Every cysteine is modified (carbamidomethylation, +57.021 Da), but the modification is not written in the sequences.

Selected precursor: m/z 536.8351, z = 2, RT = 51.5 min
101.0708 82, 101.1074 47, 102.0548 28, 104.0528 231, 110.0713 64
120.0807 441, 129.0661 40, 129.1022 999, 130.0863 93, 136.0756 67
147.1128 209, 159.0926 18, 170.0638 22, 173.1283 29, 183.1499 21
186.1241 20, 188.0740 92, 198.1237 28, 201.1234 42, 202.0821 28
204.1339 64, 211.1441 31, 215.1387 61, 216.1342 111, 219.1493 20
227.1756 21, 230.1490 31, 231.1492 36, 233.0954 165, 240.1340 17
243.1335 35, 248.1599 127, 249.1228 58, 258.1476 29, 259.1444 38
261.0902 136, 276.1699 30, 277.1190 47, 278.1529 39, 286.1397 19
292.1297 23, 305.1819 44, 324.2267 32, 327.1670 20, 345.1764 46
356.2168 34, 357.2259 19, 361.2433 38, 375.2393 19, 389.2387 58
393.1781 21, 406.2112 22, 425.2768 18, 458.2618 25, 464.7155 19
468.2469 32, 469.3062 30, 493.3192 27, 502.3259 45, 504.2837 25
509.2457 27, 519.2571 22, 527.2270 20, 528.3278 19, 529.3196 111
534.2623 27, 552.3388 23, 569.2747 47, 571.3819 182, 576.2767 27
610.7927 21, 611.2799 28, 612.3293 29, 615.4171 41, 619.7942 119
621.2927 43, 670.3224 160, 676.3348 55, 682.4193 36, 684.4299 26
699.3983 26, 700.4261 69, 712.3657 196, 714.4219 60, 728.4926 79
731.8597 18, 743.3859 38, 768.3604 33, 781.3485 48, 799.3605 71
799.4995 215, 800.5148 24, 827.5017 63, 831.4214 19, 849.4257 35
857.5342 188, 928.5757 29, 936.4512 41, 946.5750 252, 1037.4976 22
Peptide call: SKELIILEK
Conf.: confident
Other contenders: none
PTMs: none | Chemical formula: C49H89N11O15 | Precursor error: +1.6 ppm | Bonds covered: 7 of 8 | Neutral mass: 1071.656 Da
Peak annotations: {"147.1128": "y(1)+", "389.2387": "y(3)+", "502.3259": "y(4)+", "728.4926": "y(6)+", "857.5342": "y(7)+", "493.3192": "y(8)++", "216.1342": "b(2)+", "345.1764": "b(3)+", "458.2618": "b(4)+", "684.4299": "b(6)+", "129.1022": "y(1)-H2O+", "130.0863": "y(1)-NH3+", "258.1476": "y(2)-H2O+", "198.1237": "b(2)-H2O+", "327.1670": "b(3)-H2O+", "101.1074": "imm. K", "102.0548": "imm. E"}
Likely co-fragmented peptide: KFVEPLITK [z=2] - y(2)+ 248.1599, b(2)+ 276.1699, y(3)+ 361.2433, b(3)+ 375.2393, b(4)+ 504.2837, y(5)+ 571.3819, y(6)+ 700.4261, b(6)+ 714.4219, b(7)+ 827.5017

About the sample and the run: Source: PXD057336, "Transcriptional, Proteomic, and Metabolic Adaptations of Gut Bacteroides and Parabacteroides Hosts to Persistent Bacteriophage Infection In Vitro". The digesting enzyme was trypsin. Acquired on Orbitrap Exploris 480 with HCD.